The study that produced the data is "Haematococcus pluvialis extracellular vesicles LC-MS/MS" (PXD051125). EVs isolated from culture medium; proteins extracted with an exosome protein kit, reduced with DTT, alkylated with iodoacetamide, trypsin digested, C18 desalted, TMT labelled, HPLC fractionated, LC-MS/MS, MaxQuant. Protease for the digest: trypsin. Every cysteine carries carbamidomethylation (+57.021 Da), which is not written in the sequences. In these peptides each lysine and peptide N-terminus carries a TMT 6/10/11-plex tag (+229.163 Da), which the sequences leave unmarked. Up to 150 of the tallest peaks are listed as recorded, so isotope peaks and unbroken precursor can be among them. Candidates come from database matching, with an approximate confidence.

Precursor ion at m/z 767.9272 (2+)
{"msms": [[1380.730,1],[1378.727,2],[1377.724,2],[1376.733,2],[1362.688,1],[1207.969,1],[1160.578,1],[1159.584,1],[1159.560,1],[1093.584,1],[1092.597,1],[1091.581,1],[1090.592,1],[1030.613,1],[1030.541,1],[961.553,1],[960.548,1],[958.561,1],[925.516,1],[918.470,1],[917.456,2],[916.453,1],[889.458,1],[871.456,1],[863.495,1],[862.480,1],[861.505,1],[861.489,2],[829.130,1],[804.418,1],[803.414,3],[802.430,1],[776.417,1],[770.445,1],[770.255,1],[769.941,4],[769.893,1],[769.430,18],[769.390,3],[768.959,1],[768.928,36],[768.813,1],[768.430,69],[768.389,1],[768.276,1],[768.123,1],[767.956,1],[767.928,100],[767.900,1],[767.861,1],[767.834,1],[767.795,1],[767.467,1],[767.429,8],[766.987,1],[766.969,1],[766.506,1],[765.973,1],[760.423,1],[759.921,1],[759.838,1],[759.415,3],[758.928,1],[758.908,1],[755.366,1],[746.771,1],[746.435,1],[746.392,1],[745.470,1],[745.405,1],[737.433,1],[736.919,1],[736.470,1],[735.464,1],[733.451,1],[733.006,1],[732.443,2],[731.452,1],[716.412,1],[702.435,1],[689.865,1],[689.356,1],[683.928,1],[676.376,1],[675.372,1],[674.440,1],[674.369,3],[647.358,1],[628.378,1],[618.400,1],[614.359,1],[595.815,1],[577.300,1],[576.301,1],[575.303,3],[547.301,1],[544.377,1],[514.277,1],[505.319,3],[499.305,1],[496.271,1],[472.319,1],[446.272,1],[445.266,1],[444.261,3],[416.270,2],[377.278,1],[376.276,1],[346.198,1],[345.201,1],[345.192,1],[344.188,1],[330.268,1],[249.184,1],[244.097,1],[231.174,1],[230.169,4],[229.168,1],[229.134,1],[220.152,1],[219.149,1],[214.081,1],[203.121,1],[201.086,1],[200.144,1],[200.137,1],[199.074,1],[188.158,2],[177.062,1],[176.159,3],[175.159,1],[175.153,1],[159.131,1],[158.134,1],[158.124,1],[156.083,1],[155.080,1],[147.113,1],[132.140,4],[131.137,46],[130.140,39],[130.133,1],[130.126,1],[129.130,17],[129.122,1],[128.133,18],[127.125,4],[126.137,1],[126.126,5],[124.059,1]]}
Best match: DVMVENIEK
Assignment confidence: secure, 99%
Elemental formula: C61[13C]8H117N13[15N]2O21S; Explained intensity: 59%; Bond coverage: 8 of 8; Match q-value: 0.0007
What each peak is:
m/z 767.928: p^2
m/z 131.137: reporter ion
m/z 130.140: reporter ion
m/z 128.133: reporter ion
m/z 129.130: reporter ion
m/z 126.126: reporter ion
m/z 132.140: reporter ion iso1
m/z 230.169: intact tag
m/z 127.125: reporter ion
m/z 505.319: y2
m/z 575.303: b3
m/z 444.261: b2
m/z 803.414: b5
m/z 759.415: p-17^2
m/z 674.369: b4
m/z 732.443: y4
m/z 861.489: y5
m/z 917.456: b6
m/z 416.270: a2
m/z 804.418: b5 iso1
m/z 960.548: y6
m/z 618.400: y3
m/z 231.174: intact tag iso1
m/z 376.276: y1
m/z 1091.581: y7
m/z 961.553: y6 iso1
m/z 675.372: b4 iso1
m/z 1159.584: b8
m/z 547.301: a3
m/z 733.451: y4 iso1
m/z 445.266: b2 iso1
m/z 377.278: y1 iso1
m/z 130.133: reporter ion
m/z 1030.541: b7
m/z 676.376: b4 iso2
m/z 758.928: p-18^2
m/z 345.201: b1
m/z 759.921: p-17^2 iso1
m/z 889.458: a6
m/z 1160.578: b8 iso1